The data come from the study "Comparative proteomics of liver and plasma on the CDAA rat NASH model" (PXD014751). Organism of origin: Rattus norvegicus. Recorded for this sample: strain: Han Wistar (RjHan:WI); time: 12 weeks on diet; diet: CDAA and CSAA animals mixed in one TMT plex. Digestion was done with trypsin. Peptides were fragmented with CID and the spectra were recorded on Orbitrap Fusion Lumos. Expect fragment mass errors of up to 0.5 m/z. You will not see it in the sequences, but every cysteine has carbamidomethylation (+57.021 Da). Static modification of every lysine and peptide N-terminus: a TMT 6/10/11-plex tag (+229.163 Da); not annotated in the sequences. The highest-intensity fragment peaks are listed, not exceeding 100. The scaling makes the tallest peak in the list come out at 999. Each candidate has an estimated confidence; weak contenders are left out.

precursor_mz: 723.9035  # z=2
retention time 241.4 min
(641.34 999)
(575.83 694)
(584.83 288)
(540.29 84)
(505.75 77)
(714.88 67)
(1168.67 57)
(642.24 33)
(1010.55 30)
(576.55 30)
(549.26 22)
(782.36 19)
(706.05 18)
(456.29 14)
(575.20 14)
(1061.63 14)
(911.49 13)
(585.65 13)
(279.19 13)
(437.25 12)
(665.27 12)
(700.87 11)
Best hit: GVPVAEEVSALF
Reliability: probable
Precursor error: -3.1 ppm
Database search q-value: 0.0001
From protein: AP-3 complex subunit delta-1 (Ap3d1, F7F0K5)
Location: 589-600
Protein's organism: Rattus norvegicus
Measured neutral mass: 1445.792 Da
Termini: one end was not made by the enzyme
Fragment annotation: {"279.19": "y2", "437.25": "y4", "782.36": "b6", "911.49": "b7", "1010.55": "b8", "1168.67": "b10", "584.83": "b10^2", "714.88": "precursor-H2O^2"}